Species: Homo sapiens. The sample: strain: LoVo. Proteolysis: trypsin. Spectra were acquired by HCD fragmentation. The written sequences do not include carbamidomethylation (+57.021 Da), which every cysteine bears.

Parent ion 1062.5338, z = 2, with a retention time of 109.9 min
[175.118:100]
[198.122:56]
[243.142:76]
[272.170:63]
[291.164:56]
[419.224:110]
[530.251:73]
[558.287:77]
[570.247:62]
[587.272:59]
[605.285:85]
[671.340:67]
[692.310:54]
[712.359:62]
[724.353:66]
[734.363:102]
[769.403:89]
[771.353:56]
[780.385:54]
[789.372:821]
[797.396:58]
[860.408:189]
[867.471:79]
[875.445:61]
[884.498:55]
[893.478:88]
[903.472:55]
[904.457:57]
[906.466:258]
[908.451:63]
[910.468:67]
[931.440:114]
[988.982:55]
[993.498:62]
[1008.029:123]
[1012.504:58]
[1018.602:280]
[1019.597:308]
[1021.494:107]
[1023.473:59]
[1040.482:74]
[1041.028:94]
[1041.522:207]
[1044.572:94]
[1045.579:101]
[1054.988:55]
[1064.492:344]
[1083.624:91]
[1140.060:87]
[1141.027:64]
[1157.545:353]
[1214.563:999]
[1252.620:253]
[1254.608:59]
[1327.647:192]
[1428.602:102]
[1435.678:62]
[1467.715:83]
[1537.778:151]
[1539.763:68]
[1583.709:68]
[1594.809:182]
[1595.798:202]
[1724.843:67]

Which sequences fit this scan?
  [+43.0058]-KASAEGPLLGPEAAPSGEGAGSK [0.99]

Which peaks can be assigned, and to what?
  243.142 b2
  291.164 y3
  419.224 y5
  530.251 b5
  570.247 b6-NH3
  587.272 b6
  605.285 y7
  692.310 y8
  712.359 y16-NH3²⁺
  769.403 y17²⁺
  771.353 y9-H2O
  780.385 b8-NH3
  789.372 y9
  860.408 y10
  893.478 b9-NH3
  908.451 b20-H2O²⁺
  931.440 y11
  1157.545 y13
  1214.563 y14
  1327.647 y15
  1537.778 y17
  1594.809 y18

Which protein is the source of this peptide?
Protein cholesin (CHLSN, Q9BRJ6), residues 21 to 43.

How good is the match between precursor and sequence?
The expected m/z is 1062.5320, making the error +1.7 ppm.